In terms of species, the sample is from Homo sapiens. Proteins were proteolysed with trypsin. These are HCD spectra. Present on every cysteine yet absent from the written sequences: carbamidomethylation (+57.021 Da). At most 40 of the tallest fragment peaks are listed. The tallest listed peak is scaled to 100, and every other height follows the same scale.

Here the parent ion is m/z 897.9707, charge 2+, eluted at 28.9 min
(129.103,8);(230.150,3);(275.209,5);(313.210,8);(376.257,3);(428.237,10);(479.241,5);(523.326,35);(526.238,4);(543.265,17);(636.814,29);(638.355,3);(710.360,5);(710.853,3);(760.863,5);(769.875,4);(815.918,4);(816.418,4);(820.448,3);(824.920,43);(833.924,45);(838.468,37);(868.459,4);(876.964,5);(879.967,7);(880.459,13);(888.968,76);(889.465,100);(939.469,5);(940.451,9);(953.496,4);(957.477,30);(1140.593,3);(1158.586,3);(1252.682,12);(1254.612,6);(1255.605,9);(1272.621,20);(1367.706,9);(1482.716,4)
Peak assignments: 889.465 -> p-NH3^2+ | 888.968 -> p-H2O^2+ | 824.920 -> b14^2+ | 838.468 -> y7 | 523.326 -> y4 | 957.477 -> b8 | 636.814 -> b11^2+ | 1272.621 -> b11 | 543.265 -> b4 | 1252.682 -> y11 | 428.237 -> b3 | 1367.706 -> y12 | 940.451 -> b8-NH3 | 1255.605 -> b11-NH3 | 129.103 -> y1-H2O | 313.210 -> b2 | 1254.612 -> b11-H2O | 275.209 -> y2 | 479.241 -> b8^2+ | 939.469 -> b8-H2O | 816.418 -> b14-H2O^2+ M+1 | 953.496 -> y8 | 815.918 -> b14-H2O^2+ | 526.238 -> b4-NH3 | 230.150 -> int(TK) | 638.355 -> y5 | 376.257 -> y3
Possible sequences:
1. RRDDISVDSLDFTKK (high, 99%)
Modifications: none; Elemental formula: C76H127N23O27; Monoisotopic mass: 1793.9272 Da; Precursor mass error: -0.2 ppm; Backbone bonds with an ion: 10 of 14; Source protein: Serine/threonine-protein phosphatase 2A 55 kDa regulatory subunit B gamma isoform (PPP2R2C, Q9Y2T4); Protein positions: 400-414; Order not fixed by the main ion series: I5-V7, S9-L10